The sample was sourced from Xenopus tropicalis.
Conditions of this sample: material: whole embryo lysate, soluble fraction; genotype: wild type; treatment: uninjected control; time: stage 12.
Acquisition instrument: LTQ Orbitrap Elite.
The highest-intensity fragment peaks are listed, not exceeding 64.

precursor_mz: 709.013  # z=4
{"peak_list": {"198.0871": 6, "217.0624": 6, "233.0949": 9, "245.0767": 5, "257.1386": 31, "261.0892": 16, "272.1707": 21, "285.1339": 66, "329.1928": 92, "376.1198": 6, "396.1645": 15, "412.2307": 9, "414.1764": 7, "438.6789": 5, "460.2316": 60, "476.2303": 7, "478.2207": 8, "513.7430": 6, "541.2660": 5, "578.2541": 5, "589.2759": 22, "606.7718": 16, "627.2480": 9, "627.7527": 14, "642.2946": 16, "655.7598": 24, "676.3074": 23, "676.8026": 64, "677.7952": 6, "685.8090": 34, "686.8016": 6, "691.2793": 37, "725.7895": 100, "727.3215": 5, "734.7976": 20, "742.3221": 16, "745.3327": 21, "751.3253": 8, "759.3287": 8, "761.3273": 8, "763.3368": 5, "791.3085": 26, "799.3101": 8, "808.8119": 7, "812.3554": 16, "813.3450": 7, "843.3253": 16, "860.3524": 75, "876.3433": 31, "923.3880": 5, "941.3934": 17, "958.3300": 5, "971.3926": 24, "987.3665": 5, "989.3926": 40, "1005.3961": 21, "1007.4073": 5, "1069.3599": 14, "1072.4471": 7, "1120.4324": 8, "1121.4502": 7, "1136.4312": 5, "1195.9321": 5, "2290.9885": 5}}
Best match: HFES(ph)TGRASAEGASM(ox)MEDS(ph)SEMGPR
Confidence in the match: weak, 45%
Other contenders: HFESTGRAS(ph)AEGASM(ox)MEDS(ph)SEMGPR (weak, 40%); HFEST(ph)GRASAEGASM(ox)MEDS(ph)SEMGPR (very weak, 10%)
Marked peaks under the best match: b14-H2O²⁺ = 725.79; y3 = 329.19; y8-H3PO4 = 860.35; b2 = 285.13; y4 = 460.23; y9-H3PO4 = 989.39; b13²⁺ = 691.28; b14-H3PO4²⁺ = 685.81; a2 = 257.14; b12²⁺ = 655.76; y6 = 676.31; y5 = 589.28; y2 = 272.17; y7-H3PO4 = 745.33; b14²⁺ = 734.80; int ME = 261.09; b13-H3PO4²⁺ = 642.29; b12-H3PO4²⁺ = 606.77; b3-H2O = 396.16; b11²⁺ iso1 = 627.75; y9-H2O = 1069.36; b11²⁺ = 627.25; int ME-CO = 233.09; y10-H3PO4 = 1120.43; b9-H3PO4²⁺ = 478.22; b15-H2O²⁺ = 799.31; b15-H3PO4²⁺ = 759.33; y10-H3PO4 iso1 = 1121.45; b3 = 414.18; int MED = 376.12; b10-H3PO4²⁺ = 513.74; y8 = 958.33; int ED = 245.08